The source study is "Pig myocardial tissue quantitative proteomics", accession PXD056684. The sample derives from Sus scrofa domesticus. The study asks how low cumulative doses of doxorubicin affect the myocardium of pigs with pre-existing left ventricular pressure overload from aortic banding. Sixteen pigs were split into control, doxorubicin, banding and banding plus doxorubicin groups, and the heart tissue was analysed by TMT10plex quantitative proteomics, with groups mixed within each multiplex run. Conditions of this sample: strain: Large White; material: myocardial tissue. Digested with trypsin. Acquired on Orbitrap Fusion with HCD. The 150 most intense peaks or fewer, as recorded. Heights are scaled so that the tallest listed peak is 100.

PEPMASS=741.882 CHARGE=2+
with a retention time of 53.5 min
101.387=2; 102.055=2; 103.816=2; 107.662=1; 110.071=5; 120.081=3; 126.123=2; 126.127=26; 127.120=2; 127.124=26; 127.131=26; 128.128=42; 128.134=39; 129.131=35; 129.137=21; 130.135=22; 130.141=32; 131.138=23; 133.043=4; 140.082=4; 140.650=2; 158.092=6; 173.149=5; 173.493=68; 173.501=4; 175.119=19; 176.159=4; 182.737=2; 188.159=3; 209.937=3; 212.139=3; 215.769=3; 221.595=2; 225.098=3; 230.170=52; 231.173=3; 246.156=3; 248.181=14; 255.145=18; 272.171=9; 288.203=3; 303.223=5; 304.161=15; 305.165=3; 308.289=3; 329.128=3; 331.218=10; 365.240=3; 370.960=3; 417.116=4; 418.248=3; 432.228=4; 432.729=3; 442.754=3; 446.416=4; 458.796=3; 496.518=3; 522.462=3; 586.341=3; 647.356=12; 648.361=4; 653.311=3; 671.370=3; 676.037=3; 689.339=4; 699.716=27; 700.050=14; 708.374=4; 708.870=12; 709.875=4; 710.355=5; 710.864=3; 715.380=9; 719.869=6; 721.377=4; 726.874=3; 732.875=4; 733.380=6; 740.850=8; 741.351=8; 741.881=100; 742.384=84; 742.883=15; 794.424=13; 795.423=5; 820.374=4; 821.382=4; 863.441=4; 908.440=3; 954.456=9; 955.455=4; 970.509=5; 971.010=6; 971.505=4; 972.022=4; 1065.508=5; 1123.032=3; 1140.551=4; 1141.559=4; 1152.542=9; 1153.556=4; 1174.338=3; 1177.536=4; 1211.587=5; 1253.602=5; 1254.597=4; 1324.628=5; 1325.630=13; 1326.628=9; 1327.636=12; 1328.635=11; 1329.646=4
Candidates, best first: {"[TMT6plex]-TSTQFC[Carbamidomethyl]VSAPR": "99%"}
Mods: a TMT 6/10/11-plex tag on the N-terminus and carbamidomethylation on C6 | Elemental formula: C60[13C]4H104N17[15N]O20S | Backbone bonds with an ion: 8 of 10 | Observed mass: 1481.749 Da | Residues whose order the peaks leave open: T3-Q4, V7-S8
Peak assignments:
Imm-F 120.081
reporter ion 126.123
reporter ion 126.127
reporter ion 127.120
reporter ion 127.124
reporter ion 127.131
reporter ion 128.128
reporter ion 128.134
reporter ion 129.131
reporter ion 129.137
reporter ion 130.135
reporter ion 130.141
reporter ion 131.138
Imm-C(cam) 133.043
y1-NH3 158.092
y1 175.119
whole tag 230.170
whole tag iso1 231.173
y2-NH3 255.145
y2 272.171
a1 303.223
b1 331.218
b2 418.248
b4 647.356
b4 iso1 648.361
y6 689.339
p-H2O++ 732.875
p-H2O++ iso1 733.380
p++ 741.881
p++ iso1 742.384
p++ iso2 742.883
b5 794.424
b5 iso1 795.423
b6 954.456
b6 iso1 955.455
y9 1065.508
b8 1140.551
b8 iso1 1141.559
y10 1152.542
y10 iso1 1153.556
b9 1211.587